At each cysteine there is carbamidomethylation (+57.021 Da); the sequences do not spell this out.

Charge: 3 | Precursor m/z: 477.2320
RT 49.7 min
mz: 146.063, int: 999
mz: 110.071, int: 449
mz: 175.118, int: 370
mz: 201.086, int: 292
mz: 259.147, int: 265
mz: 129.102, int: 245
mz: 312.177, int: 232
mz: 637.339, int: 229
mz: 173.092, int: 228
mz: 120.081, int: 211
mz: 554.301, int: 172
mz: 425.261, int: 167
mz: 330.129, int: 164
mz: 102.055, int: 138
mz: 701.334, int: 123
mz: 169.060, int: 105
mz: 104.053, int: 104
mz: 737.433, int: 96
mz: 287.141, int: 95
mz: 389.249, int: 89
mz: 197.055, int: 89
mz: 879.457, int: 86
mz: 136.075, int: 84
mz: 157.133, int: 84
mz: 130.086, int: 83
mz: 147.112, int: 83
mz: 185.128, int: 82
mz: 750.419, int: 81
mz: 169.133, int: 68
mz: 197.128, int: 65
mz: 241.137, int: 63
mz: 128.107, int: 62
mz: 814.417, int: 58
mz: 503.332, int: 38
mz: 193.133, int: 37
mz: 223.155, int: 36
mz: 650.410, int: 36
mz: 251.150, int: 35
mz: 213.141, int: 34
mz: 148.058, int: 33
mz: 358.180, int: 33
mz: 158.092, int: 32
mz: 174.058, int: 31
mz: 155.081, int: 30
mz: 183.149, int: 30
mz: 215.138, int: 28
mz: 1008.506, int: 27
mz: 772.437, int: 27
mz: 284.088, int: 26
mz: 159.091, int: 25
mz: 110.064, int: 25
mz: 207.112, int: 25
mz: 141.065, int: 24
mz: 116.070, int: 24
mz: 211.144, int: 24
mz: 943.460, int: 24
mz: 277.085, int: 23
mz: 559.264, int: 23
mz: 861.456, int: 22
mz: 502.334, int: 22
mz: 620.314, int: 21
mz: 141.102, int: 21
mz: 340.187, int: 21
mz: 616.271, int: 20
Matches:
#1 [Acetyl]-MIAEEIM[Oxidation]EIHR [fairly high, 85%]
Mods: acetylation on the N-terminus and oxidation on M7; Formula: C60H100N16O20S2; Monoisotopic mass: 1428.6741 Da; Error: +0.0 ppm; Intensity explained: 70%; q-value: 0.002; Protein match: Basic helix-loop-helix ARNT-like protein 1 (BMAL1, O00327); Measured neutral mass: 1428.674 Da; Stretches of unproven order: none
Fragment assignments: [(146.063, "a1"), (110.071, "imm(H)"), (175.118, "y1"), (201.086, "int AE"), (259.147, "a2"), (312.177, "y2"), (637.339, "y5-CH4SO"), (173.092, "int AE-CO"), (554.301, "y4"), (425.261, "y3"), (330.129, "int AEE"), (102.055, "imm(E)"), (701.334, "y5"), (104.053, "imm(M)"), (287.141, "b2"), (157.133, "int IA-CO"), (185.128, "int IA"), (750.419, "y6-CH4SO"), (814.417, "y6"), (223.155, "int IH-CO"), (251.150, "int IH"), (358.180, "b3"), (158.092, "y1-NH3"), (174.058, "b1"), (1008.506, "y8-CH4SO"), (943.460, "y7"), (277.085, "int M[Oxidation]E"), (620.314, "y10-NH3²⁺"), (616.271, "b5")]

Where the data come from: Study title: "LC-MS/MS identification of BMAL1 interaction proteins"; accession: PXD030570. Sample: Homo sapiens. Protein digestion was performed with trypsin. These are HCD spectra acquired on Q Exactive.